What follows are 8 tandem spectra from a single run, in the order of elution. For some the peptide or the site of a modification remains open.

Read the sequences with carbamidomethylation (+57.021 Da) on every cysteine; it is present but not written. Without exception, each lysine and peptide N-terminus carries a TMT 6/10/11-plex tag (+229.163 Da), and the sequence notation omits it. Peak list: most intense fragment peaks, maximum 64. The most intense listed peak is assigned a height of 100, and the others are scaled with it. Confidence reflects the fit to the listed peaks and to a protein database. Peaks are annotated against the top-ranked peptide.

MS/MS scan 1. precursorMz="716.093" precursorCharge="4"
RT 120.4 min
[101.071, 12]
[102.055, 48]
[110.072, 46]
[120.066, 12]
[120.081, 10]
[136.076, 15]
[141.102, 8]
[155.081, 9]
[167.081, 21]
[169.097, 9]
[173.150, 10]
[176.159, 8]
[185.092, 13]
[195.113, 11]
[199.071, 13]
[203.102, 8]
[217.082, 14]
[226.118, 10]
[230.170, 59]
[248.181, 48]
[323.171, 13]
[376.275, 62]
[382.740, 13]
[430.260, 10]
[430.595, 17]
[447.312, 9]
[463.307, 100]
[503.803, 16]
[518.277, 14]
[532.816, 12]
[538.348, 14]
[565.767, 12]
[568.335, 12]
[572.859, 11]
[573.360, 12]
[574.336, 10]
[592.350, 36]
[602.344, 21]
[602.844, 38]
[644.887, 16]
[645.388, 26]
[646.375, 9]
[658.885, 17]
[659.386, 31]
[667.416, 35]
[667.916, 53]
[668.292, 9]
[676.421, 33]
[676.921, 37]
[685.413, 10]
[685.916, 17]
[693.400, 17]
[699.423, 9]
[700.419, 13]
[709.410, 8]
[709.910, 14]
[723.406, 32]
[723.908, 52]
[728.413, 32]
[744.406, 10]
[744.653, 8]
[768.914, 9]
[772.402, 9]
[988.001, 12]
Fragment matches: 376.275 is y1 +K, 463.307 is y2 +S, 592.350 is y3 +E, 693.400 is y4 +T, 382.740 is b4++, 503.803 is b6++ +IE, 772.402 is b11++, 574.336 is y3-H2O, 602.344 is b9-H3PO4++, 658.885 is b10-H3PO4++, 723.406 is b11-H3PO4++, 101.071 is immonium Q, 102.055 is immonium E, 110.072 is immonium H, 230.170 is tag ion, 723.908 is b11-H3PO4++ iso1
Plausible peptides:
1. RQLHIEGAS[Phospho]LELS[Phospho]DDDTESK (0.90)
Calculated mass: 2860.3299 Da
Matched intensity: 41%
Bonds covered: 7 of 19
Measured neutral mass: 2860.343 Da

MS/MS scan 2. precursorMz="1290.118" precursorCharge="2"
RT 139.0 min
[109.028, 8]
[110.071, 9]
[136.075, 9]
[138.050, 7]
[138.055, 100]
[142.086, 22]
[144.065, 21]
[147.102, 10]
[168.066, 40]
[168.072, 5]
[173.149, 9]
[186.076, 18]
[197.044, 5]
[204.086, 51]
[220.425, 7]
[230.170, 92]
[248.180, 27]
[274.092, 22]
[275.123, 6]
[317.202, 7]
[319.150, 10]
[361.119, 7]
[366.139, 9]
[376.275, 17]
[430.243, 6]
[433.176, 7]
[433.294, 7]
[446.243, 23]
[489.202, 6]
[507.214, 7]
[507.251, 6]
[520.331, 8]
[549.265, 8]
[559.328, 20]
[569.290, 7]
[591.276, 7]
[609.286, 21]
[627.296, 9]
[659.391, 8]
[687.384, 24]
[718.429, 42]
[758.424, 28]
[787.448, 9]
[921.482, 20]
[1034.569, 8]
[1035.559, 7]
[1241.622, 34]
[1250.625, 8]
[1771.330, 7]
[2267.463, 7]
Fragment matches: 376.275 is y1 +K, 433.294 is y2 +G, 520.331 is y3 +S, 718.429 is y5 +PT, 317.202 is b1 +S, 446.243 is b2 +E, 559.328 is b3 +L, 687.384 is b4 +Q, 758.424 is b5 +A, 921.482 is b6 +Y, 1034.569 is b7 +I, 787.448 is y6-H3PO4, 659.391 is a4, 136.075 is immonium Y, 230.170 is tag ion
Plausible peptides:
1. SELQAYIEQCQDS[Phospho]PTSGK (0.99)
Calculated mass: 2578.2028 Da
Matched intensity: 37%
Bonds covered: 11 of 17
Measured neutral mass: 2578.221 Da

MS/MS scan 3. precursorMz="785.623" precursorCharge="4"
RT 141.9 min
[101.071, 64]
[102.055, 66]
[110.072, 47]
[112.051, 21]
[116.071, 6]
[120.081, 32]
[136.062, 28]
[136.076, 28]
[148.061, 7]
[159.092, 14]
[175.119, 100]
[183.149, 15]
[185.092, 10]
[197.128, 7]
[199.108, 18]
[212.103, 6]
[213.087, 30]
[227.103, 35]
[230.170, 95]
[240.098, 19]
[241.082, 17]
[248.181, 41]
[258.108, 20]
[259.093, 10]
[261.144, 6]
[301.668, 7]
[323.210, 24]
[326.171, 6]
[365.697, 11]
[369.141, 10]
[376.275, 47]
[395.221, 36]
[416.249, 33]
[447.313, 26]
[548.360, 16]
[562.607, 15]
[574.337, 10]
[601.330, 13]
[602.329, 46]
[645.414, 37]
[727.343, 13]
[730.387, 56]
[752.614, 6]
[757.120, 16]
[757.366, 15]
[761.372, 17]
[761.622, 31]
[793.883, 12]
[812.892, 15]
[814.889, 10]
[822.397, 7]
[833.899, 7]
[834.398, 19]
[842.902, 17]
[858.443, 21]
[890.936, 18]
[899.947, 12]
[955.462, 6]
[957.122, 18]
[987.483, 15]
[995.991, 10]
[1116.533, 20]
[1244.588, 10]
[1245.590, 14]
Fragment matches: 175.119 is y1 +R, 395.221 is y6++, 416.249 is b1 +W, 602.329 is b2 +W, 730.387 is b3 +Q, 858.443 is b4 +Q, 987.483 is b5 +E, 1116.533 is b6 +E, 1244.588 is b7 +Q, 842.902 is y14-H3PO4++, 574.337 is a2, 101.071 is immonium Q, 102.055 is immonium E, 120.081 is immonium F, 159.092 is immonium W, 230.170 is tag ion, 1245.590 is b7 iso1
Plausible peptides:
1. WWQQEEQLGPEES[Phospho]REEVRFPDR (0.90)
Calculated mass: 3138.4399 Da
Matched intensity: 44%
Bonds covered: 9 of 21
Measured neutral mass: 3138.463 Da

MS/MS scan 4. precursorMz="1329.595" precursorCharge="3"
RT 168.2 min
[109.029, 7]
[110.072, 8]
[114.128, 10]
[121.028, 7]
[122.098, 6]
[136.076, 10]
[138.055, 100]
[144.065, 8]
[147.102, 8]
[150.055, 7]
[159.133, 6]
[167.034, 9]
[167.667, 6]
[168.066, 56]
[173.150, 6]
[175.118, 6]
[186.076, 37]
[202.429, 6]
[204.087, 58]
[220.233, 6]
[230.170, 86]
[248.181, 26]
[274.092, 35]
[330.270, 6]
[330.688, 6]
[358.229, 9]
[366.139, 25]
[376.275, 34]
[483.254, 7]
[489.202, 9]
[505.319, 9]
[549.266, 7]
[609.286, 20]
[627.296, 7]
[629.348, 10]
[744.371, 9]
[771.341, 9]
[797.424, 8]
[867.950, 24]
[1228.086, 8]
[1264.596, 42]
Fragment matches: 376.275 is y1 +K, 505.319 is y2 +E, 797.424 is y4 +YE, 358.229 is b1 +Q, 629.348 is b4 +GVD, 744.371 is b5 +D, 867.950 is b11++, 136.076 is immonium Y, 230.170 is tag ion
Plausible peptides:
1. QGVDDIEKFEDEGAGFEES[Phospho]S[Phospho]ETGDYEEK (0.30)
2. QGVDDIEKFEDEGAGFEESS[Phospho]ET[Phospho]GDYEEK (0.25)
3. QGVDDIEKFEDEGAGFEES[Phospho]SET[Phospho]GDYEEK (0.25)
The site of the modification is ambiguous.
Measured neutral mass: 3985.763 Da

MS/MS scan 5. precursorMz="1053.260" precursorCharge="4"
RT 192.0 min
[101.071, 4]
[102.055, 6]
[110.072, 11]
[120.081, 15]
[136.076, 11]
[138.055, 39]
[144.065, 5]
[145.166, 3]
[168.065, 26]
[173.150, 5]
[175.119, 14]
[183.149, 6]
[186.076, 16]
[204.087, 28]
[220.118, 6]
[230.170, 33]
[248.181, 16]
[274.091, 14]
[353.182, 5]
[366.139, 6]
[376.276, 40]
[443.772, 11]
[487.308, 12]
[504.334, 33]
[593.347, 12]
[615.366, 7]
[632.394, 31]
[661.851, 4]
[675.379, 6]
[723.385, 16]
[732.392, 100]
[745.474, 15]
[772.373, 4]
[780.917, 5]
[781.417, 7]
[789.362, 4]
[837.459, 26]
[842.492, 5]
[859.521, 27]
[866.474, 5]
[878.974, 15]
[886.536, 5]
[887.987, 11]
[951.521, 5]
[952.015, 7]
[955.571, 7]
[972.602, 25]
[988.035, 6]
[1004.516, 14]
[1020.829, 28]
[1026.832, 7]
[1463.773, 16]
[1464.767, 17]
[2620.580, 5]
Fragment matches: 376.276 is y1 +K, 504.334 is y2 +Q, 632.394 is y3 +Q, 745.474 is y4 +L, 859.521 is y5 +N, 972.602 is y6 +L, 886.536 is b4, 443.772 is b4++, 593.347 is b7++ +LGE, 1463.773 is b9 +YD, 732.392 is b9++, 780.917 is b10++ +P, 837.459 is b11++ +L, 887.987 is b12++ +T, 952.015 is b13++ +Q, 487.308 is y2-NH3, 615.366 is y3-NH3, 842.492 is y5-NH3, 955.571 is y6-NH3, 723.385 is b9-H2O++, 878.974 is b12-H2O++, 101.071 is immonium Q, 102.055 is immonium E, 136.076 is immonium Y, 230.170 is tag ion, 781.417 is b10++ iso1, 1464.767 is b9 iso1
Plausible peptides:
1. KSPDLGEYDPLTQADS[Phospho]DES[Phospho]EDDLVLNLQQK (0.85)
Calculated mass: 4208.9900 Da
Matched intensity: 62%
Bonds covered: 13 of 29
Measured neutral mass: 4209.011 Da

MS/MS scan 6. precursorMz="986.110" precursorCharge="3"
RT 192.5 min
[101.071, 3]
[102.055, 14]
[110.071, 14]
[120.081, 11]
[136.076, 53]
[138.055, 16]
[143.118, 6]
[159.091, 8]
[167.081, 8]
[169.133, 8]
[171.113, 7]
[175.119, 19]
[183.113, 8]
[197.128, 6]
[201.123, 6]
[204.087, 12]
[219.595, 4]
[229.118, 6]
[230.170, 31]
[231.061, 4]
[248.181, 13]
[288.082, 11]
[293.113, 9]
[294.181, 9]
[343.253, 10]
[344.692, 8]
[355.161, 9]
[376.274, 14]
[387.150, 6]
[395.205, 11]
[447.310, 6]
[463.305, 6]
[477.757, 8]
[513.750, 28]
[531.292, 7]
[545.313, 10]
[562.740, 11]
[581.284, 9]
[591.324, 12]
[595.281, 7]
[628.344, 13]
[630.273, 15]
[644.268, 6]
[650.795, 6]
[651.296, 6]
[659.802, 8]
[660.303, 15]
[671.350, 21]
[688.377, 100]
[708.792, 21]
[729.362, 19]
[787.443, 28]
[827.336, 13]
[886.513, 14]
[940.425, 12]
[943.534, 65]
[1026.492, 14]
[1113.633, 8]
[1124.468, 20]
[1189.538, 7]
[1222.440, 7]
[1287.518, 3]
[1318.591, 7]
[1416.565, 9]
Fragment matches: 175.119 is y1 +R, 395.205 is y3 +GY, 591.324 is y5 +PV, 688.377 is y6 +P, 344.692 is y6++, 787.443 is y7 +V, 886.513 is y8 +V, 943.534 is y9 +G, 1113.633 is y11 +GI, 343.253 is b1 +I, 545.313 is b3 +SD, 827.336 is b5 +S[Phospho]D, 940.425 is b6 +I, 1222.440 is b8 +S[Phospho]D, 671.350 is y6-NH3, 729.362 is b5-H3PO4, 1124.468 is b8-H3PO4, 1416.565 is b10-H3PO4, 143.118 is internal-GI-CO, 169.133 is internal-VP-CO, 171.113 is internal-GI, 197.128 is internal-VP, 201.123 is internal-DI-CO, 229.118 is internal-DI, 231.061 is internal-DD, 288.082 is internal-DDG, 293.113 is internal-YE, 294.181 is internal-VPP, 387.150 is internal-VDDG, 102.055 is immonium E, 136.076 is immonium Y, 230.170 is tag ion
Plausible peptides:
1. ISDS[Phospho]DIS[Phospho]DYEVDDGIGVVPPVGYR (0.95)
Calculated mass: 2955.3031 Da
Matched intensity: 63%
Bonds covered: 13 of 23
Measured neutral mass: 2955.308 Da

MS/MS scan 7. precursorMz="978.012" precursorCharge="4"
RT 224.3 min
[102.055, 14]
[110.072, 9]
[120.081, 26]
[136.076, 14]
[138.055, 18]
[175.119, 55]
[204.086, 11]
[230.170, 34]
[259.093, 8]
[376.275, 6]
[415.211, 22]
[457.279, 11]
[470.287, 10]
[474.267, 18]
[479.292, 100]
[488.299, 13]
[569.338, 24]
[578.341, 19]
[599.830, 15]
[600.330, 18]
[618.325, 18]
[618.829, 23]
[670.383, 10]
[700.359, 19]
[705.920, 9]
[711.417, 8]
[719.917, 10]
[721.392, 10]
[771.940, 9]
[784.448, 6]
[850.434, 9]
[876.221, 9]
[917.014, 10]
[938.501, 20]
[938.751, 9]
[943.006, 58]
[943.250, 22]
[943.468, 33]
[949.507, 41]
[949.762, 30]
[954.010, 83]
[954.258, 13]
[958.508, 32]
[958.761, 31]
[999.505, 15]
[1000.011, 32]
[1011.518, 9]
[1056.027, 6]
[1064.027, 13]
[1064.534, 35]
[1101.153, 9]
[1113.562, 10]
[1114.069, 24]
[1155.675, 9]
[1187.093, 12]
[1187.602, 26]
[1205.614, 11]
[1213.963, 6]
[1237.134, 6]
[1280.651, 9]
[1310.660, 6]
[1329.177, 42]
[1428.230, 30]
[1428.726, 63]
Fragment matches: 175.119 is y1 +R, 474.267 is y4 +AVE, 700.359 is y6 +PE, 599.830 is y11++, 999.505 is y18++, 1064.027 is y19++ +E, 1113.562 is y20++ +V, 1187.093 is y21++ +F, 1011.518 is y9-NH3, 1310.660 is y12-NH3, 479.292 is b5-H3PO4++, 1155.675 is b7-H3PO4, 578.341 is b7-H3PO4++, 618.325 is b7-H2O++, 670.383 is b9-H3PO4++, 719.917 is b10-H3PO4++, 102.055 is immonium E, 120.081 is immonium F, 230.170 is tag ion, 600.330 is y11++ iso1, 618.829 is b7-H2O++ iso1, 1000.011 is y18++ iso1, 1114.069 is y20++ iso1, 1187.602 is y21++ iso1
Plausible peptides:
1. AEKTS[Phospho]PTPSVFVELGEEELEAVTARPEAVER (0.65)
2. AEKTSPT[Phospho]PSVFVELGEEELEAVTARPEAVER (0.15)
3. AEKT[Phospho]SPTPSVFVELGEEELEAVTARPEAVER (0.10)
The site of the modification is ambiguous.
Measured neutral mass: 3908.019 Da

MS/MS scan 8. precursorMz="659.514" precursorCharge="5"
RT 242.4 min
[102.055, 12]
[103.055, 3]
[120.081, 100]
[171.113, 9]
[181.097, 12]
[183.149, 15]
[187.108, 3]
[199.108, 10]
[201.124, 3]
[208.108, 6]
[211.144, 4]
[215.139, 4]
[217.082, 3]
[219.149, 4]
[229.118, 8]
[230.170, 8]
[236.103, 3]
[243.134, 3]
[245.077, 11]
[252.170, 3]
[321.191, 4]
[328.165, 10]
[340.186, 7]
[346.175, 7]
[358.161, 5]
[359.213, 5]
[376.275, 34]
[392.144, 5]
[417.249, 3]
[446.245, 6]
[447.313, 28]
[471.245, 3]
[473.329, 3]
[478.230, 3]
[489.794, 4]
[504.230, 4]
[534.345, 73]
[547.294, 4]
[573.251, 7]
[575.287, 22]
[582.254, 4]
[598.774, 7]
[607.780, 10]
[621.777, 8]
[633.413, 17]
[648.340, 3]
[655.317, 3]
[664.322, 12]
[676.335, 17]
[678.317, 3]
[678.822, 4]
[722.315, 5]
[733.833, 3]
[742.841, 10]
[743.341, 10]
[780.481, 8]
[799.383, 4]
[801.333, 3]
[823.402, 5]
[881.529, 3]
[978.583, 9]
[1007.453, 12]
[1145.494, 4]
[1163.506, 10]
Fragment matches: 376.275 is y1 +K, 447.313 is y2 +A, 534.345 is y3 +S, 633.413 is y4 +V, 780.481 is y5 +F, 881.529 is y6 +T, 978.583 is y7 +P, 489.794 is y7++, 359.213 is b1 +E, 446.245 is b2 +S, 575.287 is b3 +E, 676.335 is b4 +T, 823.402 is b5 +F, 1007.453 is b7-H3PO4, 547.294 is a3, 648.340 is a4, 171.113 is internal-PT-CO, 181.097 is internal-PT-H2O, 183.149 is internal-PI-CO, 187.108 is internal-VS, 199.108 is internal-PT, 201.124 is internal-ID-CO, 211.144 is internal-PI, 215.139 is internal-IE-CO, 217.082 is internal-SE, 229.118 is internal-ID, 243.134 is internal-IE, 245.077 is internal-DE, 328.165 is internal-FPT-H2O, 340.186 is internal-PIE, 346.175 is internal-FPT, 358.161 is internal-IDE, 392.144 is internal-DEF, 471.245 is internal-EIID, 102.055 is immonium E, 120.081 is immonium F, 230.170 is tag ion
Plausible peptides:
1. ESETFS[Phospho]DSS[Phospho]PIEIIDEFPTFVSAK (0.80)
2. ESETFS[Phospho]DS[Phospho]SPIEIIDEFPTFVSAK (0.10)
The site of the modification is ambiguous.
Measured neutral mass: 3292.534 Da

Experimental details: Sample source (organism): Mus musculus. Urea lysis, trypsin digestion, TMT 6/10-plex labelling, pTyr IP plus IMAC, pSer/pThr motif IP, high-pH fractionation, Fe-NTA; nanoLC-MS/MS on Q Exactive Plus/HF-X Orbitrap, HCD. Conditions of this sample: method: TMT labelled, phosphopeptide enrichment, LC-MS/MS. Proteins were cut into peptides with trypsin. The fragmentation method was HCD.